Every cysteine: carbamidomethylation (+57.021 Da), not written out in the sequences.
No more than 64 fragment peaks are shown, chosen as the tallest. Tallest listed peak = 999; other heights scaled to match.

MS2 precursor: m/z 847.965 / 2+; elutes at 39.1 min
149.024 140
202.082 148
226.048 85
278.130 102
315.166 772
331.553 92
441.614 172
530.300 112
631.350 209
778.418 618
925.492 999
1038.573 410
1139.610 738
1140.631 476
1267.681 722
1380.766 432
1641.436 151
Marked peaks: y(7)+ = 925.492; b(3)+ = 315.166; y(9)+ = 1139.610; y(10)+ = 1267.681; y(6)+ = 778.418; y(11)+ = 1380.766; y(8)+ = 1038.573; y(5)+ = 631.350; b(2)+ = 202.082; y(4)+ = 530.300
Candidates, best first: {"NSLLQTLFFTNQLR": 0.99}
PTMs: none
Molecular formula: C77H123N21O22
Calculated monoisotopic mass: 1693.9152 Da
Matched intensity: 81%
Bond coverage: 9 of 13
Measured neutral mass: 1693.915 Da
Residues the ladder does not order: N1-S2, N11-R14

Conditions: Source species: Homo sapiens. Fragmentation = HCD.